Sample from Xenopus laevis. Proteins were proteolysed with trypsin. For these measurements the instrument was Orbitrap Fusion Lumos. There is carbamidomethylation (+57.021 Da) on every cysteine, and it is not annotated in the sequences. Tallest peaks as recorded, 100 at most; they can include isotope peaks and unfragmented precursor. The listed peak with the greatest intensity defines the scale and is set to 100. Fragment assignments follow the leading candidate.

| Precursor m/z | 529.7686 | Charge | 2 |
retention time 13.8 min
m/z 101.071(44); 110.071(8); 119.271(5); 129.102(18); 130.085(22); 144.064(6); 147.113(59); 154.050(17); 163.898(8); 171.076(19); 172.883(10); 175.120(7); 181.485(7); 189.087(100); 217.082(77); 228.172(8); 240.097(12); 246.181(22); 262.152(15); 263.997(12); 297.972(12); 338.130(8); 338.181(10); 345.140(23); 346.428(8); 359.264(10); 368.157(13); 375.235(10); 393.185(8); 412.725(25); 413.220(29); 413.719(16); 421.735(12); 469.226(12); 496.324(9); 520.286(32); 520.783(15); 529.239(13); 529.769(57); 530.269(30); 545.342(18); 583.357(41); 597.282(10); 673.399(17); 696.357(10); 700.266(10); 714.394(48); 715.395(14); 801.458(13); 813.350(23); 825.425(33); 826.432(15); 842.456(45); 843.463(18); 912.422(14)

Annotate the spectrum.
y1 +K = 147.113, y2 +V = 246.181, y3 +L = 359.264, y4 +H = 496.324, y5 +S = 583.357, y6 +M = 714.394, y7 +Q = 842.456, y7 2+ = 421.735, b2 +SE = 217.082, b3 +Q = 345.140, b6 +MSH = 700.266, b7 +L = 813.350, b8 +V = 912.422, y1-H2O = 129.102, y1-NH3 = 130.085, y2-H2O = 228.172, y7-NH3 = 825.425, y7-H2O 2+ = 412.725, y7-NH3 2+ = 413.220, a2 = 189.087, precursor 2+ = 529.769, internal-SHL = 338.181, Q immonium = 101.071, H immonium = 110.071, y7-NH3 2+ isotope = 413.719, precursor 2+ isotope = 530.269, y6 isotope = 715.395, y7-NH3 isotope = 826.432, y7 isotope = 843.463

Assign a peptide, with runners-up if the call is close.
SEQMSHLVK
ID confidence: 0.99
Next best: none in contention

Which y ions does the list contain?
y1, y2, y3, y4, y5, y6 and y7.

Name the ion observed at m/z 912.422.
The peak at m/z 912.422 is the ion b8, which here means the first 8 residues (SEQMSHLV), charge 1+.

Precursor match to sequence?
The expected m/z is 529.7686, making the error 0.0 ppm.